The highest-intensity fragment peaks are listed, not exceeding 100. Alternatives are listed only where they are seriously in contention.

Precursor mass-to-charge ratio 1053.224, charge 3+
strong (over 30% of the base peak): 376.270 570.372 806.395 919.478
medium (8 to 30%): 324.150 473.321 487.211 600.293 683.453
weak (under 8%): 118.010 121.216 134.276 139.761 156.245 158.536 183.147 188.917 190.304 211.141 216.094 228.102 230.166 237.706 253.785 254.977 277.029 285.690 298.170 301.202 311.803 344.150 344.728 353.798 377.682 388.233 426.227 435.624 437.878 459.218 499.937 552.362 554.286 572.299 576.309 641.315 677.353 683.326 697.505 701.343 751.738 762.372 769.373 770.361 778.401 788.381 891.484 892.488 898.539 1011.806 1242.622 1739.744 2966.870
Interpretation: [TMT6plex]-ASSTTELPPEYLTSPLSQQSQLPPK[TMT6plex] (prob. 90%)
Modified residues: a TMT 6/10/11-plex tag on the N-terminus and a TMT 6/10/11-plex tag on K25 | Theoretical neutral mass: 3156.6960 Da | Backbone bonds with an ion: 12 of 24 | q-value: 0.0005 | Organism: Mus musculus
Labelled peaks:
183.147 → int LP-CO
211.141 → int LP
216.094 → int SQ
230.166 → whole tag
285.690 → y3(2+)
298.170 → int SPL
301.202 → b1
324.150 → int PPE
344.150 → int SQQ
376.270 → y1
388.233 → b2
426.227 → int PLSQ
473.321 → y2
487.211 → int PPEY
552.362 → y3-H2O
554.286 → int PLSQQ
570.372 → y3
576.309 → b4
600.293 → int PPEYL
641.315 → int PLSQQS
677.353 → b5
683.453 → y4
701.343 → int PPEYLT
778.401 → a6
788.381 → b6-H2O
806.395 → b6
891.484 → a7
892.488 → a7 M+1
898.539 → y6
919.478 → b7
1242.622 → b10

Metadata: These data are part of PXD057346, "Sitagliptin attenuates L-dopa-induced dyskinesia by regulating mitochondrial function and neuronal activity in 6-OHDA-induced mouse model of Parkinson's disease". Sample source (organism): Mus musculus. Sample conditions: run type: fraction series; material: striatum; mixed conditions: vehicle + L-dopa and sitagliptin + L-dopa; fraction: fraction 01. Digested with trypsin. Data were collected with HCD fragmentation on Orbitrap Exploris 240.